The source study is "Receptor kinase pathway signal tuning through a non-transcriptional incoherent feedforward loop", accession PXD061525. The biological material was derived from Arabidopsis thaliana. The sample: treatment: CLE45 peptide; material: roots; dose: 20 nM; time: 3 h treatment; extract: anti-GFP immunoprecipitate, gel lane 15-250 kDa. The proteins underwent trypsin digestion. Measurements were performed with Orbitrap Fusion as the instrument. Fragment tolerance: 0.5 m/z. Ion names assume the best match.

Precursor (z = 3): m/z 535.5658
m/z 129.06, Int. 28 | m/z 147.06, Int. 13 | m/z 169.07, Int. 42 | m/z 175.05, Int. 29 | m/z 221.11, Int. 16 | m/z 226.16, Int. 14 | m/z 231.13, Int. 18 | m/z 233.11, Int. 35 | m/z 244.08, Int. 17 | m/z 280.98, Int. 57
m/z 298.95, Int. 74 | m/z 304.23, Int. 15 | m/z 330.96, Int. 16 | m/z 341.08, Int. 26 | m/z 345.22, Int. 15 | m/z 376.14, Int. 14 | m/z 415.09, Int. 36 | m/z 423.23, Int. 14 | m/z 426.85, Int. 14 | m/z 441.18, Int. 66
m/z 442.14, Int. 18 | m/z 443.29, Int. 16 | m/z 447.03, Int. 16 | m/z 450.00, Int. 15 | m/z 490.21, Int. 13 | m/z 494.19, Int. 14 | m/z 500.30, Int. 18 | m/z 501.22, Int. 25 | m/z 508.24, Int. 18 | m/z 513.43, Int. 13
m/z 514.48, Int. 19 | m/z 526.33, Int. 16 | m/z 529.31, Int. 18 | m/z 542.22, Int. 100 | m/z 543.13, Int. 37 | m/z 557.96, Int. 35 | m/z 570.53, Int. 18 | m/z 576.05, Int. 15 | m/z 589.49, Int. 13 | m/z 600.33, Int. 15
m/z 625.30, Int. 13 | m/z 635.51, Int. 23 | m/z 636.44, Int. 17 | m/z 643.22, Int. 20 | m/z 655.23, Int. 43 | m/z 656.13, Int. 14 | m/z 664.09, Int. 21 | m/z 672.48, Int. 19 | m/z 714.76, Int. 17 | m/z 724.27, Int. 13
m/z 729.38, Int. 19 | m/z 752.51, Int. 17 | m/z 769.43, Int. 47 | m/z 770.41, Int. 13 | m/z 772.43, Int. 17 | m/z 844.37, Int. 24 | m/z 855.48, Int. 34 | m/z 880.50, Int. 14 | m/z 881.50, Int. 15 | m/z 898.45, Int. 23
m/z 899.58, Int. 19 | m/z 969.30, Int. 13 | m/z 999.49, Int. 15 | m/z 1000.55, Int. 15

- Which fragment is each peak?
  175.05 -> y1 +R, 304.23 -> y2 +E, 441.18 -> y3 +H, 221.11 -> y3++, 542.22 -> y4 +T, 655.23 -> y5 +L, 769.43 -> y6 +N, 898.45 -> y7 +E, 450.00 -> y7++, 999.49 -> y8 +T, 500.30 -> y8++, 557.96 -> y9++ +D, 729.38 -> y12++ +LDD, 376.14 -> b3 +M[Oxidation]LD, 345.22 -> b6-H2O++, 233.11 -> a2, 442.14 -> y3 iso1, 543.13 -> y4 iso1, 656.13 -> y5 iso1, 770.41 -> y6 iso1

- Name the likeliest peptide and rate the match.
  M[Oxidation]LDDDTENLTHER
How sure: very strong

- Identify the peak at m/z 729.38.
  The identity of the m/z 729.38 peak is y12++: the last 12 residues (LDDDTENLTHER), charge 2+.

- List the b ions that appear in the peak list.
  b3.

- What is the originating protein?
  Multiprotein-bridging factor 1a (MBF1A, Q9SJI8), residues 66 to 78.

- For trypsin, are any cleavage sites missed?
  No missed cleavages.